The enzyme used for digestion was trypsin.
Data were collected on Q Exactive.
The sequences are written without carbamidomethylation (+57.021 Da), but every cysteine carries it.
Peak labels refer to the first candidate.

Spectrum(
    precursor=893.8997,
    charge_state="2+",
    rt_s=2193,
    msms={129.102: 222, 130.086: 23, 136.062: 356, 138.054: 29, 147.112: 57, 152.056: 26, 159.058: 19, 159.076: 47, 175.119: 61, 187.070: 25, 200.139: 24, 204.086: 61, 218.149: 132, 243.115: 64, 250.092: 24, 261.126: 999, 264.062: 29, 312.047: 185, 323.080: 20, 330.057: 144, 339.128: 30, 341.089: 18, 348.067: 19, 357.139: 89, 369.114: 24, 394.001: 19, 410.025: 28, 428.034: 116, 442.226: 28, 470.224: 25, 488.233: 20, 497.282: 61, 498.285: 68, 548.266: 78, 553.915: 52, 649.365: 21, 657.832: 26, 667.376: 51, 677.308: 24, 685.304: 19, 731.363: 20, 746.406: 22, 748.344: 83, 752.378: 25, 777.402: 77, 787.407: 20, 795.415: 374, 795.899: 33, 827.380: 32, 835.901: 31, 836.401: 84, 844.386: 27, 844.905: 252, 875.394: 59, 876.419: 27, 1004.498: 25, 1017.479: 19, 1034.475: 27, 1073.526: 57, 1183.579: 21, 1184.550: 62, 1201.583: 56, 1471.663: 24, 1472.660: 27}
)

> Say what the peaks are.
129.102 y(1)-H2O, 130.086 y(1)-NH3, 147.112 y(1), 159.076 a(2), 187.070 b(2), 200.139 y(2)-H2O, 218.149 y(2), 357.139 b(4)-H2O, 470.224 b(5)-H2O, 488.233 b(5), 548.266 y(6), 657.832 y(13)-H3PO4++, 677.308 y(7), 748.344 y(8), 827.380 y(16)-H2O++, 844.905 precursor-H3PO4++, 1004.498 y(10), 1073.526 y(11)-H3PO4, 1201.583 y(12)-H3PO4, 1471.663 b(15)-H3PO4, 1472.660 b(15)-H3PO4 M+1

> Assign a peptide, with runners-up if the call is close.
DASTLQS(ph)QKAEGTGDAK, secure, 99%

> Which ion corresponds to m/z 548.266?
The peak at m/z 548.266 comes from y(6), that is, the last 6 residues (GTGDAK), charge 1+.

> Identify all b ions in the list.
b2 and b5.

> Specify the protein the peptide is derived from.
High mobility group nucleosomal binding domain 4 (HMGN4, F7B025, Macaca mulatta), residues 74 to 90.